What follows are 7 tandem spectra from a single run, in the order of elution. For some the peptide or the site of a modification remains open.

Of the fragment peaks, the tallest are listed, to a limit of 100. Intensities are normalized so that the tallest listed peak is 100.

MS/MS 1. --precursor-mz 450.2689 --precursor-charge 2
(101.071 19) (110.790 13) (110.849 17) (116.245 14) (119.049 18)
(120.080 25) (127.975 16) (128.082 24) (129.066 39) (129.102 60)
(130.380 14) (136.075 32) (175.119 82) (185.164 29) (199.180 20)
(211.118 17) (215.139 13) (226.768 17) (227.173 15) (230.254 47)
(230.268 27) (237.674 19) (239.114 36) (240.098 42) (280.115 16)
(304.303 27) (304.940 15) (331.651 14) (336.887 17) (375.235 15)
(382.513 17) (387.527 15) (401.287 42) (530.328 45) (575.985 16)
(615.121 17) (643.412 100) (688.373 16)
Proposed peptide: QQLELIR, 98%
Mods: none; Molecular formula: C39H70N12O12; Protein's organism: Homo sapiens; Measured neutral mass: 898.523 Da; Residues the ladder does not order: none
Annotation: 643.412 (y5), 175.119 (y1), 530.328 (y4), 401.287 (y3), 240.098 (b2-NH3), 239.114 (b2-H2O), 101.071 (a1)

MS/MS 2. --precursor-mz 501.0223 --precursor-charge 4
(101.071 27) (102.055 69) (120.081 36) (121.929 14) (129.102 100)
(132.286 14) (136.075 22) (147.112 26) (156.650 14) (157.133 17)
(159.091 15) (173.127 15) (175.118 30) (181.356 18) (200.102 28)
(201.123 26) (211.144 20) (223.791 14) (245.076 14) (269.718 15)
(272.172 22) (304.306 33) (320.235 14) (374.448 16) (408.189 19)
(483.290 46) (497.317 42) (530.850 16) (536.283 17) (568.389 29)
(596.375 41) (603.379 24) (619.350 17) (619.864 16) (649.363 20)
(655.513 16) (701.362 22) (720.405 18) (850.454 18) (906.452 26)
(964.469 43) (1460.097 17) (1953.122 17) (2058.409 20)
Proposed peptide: SGKPILEGAALDEALKTC(cam)K, 90%
Mods: carbamidomethylation on C18; Molecular formula: C86H149N23O29S; Protein's organism: Homo sapiens; Measured neutral mass: 2000.060 Da; Residues the ladder does not order: S1-I5, E7-L11, D12-E13, T17-C18
Annotation: 129.102 (y1-H2O), 102.055 (imm E), 483.290 (b5), 964.469 (y8), 596.375 (b6), 200.102 (internal-GAA), 147.112 (y1), 649.363 (y5), 408.189 (y3), 720.405 (y6), 536.283 (y4)

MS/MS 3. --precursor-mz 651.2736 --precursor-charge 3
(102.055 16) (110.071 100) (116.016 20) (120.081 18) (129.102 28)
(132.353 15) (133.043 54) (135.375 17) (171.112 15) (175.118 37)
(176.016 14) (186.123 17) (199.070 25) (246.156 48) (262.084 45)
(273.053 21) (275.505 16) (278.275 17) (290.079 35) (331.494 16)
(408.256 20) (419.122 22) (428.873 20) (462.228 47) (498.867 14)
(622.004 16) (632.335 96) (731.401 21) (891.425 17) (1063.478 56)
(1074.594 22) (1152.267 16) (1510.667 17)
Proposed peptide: C(cam)EEWFHGDC(cam)VGISEAR, 99%
Mods: carbamidomethylation on C1 and carbamidomethylation on C9; Molecular formula: C82H118N24O28S2; Protein's organism: Homo sapiens; Measured neutral mass: 1950.799 Da; Residues the ladder does not order: C1-E2, W4-H6, G7-D8, G11-I12, S13-E14
Annotation: 110.071 (imm H), 632.335 (y6), 1063.478 (y10), 133.043 (a1), 246.156 (y2), 462.228 (y4), 262.084 (a2), 175.118 (y1), 290.079 (b2), 419.122 (b3), 731.401 (y7), 120.081 (imm F), 891.425 (y8), 102.055 (imm E), 171.112 (internal-GI)

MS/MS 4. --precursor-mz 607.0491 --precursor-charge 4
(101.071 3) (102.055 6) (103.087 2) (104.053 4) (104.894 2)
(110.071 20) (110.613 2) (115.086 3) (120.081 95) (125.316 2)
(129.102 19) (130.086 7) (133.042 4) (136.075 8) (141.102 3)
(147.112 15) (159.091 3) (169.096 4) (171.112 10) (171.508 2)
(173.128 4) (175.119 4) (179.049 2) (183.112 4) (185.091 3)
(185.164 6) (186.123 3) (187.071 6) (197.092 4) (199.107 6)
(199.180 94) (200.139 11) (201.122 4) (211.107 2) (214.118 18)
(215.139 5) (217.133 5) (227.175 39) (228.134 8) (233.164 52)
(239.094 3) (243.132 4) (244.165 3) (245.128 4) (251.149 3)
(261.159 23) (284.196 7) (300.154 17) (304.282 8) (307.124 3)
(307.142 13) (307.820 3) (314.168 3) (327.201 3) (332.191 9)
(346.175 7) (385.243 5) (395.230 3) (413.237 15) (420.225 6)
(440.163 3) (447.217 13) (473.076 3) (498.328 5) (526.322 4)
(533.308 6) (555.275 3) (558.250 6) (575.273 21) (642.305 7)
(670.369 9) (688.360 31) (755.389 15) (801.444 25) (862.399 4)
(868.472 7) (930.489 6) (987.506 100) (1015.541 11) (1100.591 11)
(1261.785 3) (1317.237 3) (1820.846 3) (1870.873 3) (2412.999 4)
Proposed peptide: FLVNLDPSHC(cam)SNNGTVHLIC(cam)K, 90%
Mods: carbamidomethylation on C10 and carbamidomethylation on C20; Molecular formula: C104H165N31O32S2; Protein's organism: Homo sapiens; Measured neutral mass: 2424.167 Da; Residues the ladder does not order: F1-L2, V3-D6, P7-V16
Annotation: 120.081 (imm F), 233.164 (a2), 261.159 (b2), 575.273 (y15 3+), 110.071 (imm H), 129.102 (y1-H2O), 147.112 (y1), 307.142 (y2), 670.369 (y5), 130.086 (y1-NH3), 533.308 (y4), 420.225 (y3), 862.399 (y15 2+), 133.042 (imm C(cam)), 327.201 (internal-LVN)

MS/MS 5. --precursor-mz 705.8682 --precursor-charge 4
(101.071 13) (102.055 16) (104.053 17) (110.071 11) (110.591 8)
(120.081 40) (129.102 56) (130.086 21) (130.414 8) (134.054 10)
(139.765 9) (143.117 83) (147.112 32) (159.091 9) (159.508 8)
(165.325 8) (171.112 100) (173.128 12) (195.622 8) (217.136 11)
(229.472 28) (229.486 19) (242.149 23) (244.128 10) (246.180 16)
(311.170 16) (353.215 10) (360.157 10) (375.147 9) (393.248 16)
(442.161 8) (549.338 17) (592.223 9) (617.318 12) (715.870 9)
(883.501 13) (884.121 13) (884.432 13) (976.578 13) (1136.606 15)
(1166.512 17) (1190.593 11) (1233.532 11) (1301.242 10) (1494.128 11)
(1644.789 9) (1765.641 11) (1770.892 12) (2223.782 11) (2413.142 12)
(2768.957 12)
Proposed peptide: VAASIGNAQKLPMC(cam)DKC(cam)GTGIVGVFVK, 90%
Mods: carbamidomethylation on C14 and carbamidomethylation on C17; Molecular formula: C122H206N34O36S3; Protein's organism: Homo sapiens; Measured neutral mass: 2819.444 Da; Residues the ladder does not order: V1-A2, S4-L11, P12-K16, G18-V22, G23-V24
Annotation: 171.112 (b2), 143.117 (a2), 129.102 (y1-H2O), 120.081 (imm F), 147.112 (y1), 242.149 (b3), 130.086 (y1-NH3), 549.338 (y5), 104.053 (imm M), 246.180 (y2), 393.248 (y3), 311.170 (b4-H2O), 1136.606 (y11), 884.432 (y16 2+), 884.121 (y25 3+), 101.071 (imm Q), 976.578 (y10), 244.128 (internal-DK)

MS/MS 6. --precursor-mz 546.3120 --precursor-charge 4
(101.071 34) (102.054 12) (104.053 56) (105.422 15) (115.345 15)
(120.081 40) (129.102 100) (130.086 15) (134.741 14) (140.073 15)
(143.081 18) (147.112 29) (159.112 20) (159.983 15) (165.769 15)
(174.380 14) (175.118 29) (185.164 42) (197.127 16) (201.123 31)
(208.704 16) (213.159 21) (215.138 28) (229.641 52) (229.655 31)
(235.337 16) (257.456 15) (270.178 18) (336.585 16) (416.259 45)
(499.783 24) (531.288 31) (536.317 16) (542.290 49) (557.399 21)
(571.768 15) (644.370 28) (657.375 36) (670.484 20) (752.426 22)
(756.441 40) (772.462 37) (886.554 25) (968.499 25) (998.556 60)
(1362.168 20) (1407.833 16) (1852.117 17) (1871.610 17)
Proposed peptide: MKLGVQVVITDPEKLDQIR, 90%
Mods: none; Molecular formula: C96H168N26O29S; Protein's organism: Homo sapiens; Measured neutral mass: 2181.219 Da; Residues the ladder does not order: M1-Q6, V8-D11, P12-E13, Q17-I18
Annotation: 998.556 (y8), 104.053 (imm M), 416.259 (y3), 756.441 (b7), 772.462 (y6), 657.375 (b6), 101.071 (imm Q), 531.288 (y4), 175.118 (y1), 644.370 (y5), 499.783 (y8 2+), 270.178 (internal-LGV), 102.054 (imm E)
Another precursor seems to contribute: STGPKAPITDIAIIIK, charge 3, m/z 546.67; its peaks: 147.112 (y1), 542.290 (b6), 557.399 (y5), 670.484 (y6), 752.426 (b8), 886.554 (y8), 968.499 (b10)

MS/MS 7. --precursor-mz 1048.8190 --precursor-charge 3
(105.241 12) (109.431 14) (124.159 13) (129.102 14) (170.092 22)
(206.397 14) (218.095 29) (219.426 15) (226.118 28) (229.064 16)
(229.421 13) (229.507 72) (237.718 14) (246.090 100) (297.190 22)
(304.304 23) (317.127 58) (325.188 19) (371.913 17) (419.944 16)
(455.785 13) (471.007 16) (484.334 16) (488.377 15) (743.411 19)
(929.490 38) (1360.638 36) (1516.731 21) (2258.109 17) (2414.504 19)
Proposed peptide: NMAPGAVC(cam)SPGESKELGVGQMDWGNNLGLR, 60%
Measured neutral mass: 3143.435 Da
Annotation: 246.090 (b2), 317.127 (b3), 929.490 (y8), 1360.638 (y12), 218.095 (a2), 226.118 (internal-APG), 1516.731 (y14), 743.411 (y7), 325.188 (internal-PGAV), 229.064 (b2-NH3)

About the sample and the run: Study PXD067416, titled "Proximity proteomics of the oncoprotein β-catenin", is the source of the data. Origin (species): Homo sapiens. The sample: strain: HEK293T; material: cells, streptavidin pull-down of biotinylated proteins; treatment: biotin; dose: 500 µM biotin; time: 0.5 h biotin labelling; medium: DMEM with 10% fetal bovine serum. Protein cleavage by trypsin. MS/MS on LTQ Orbitrap Velos, fragmentation by HCD.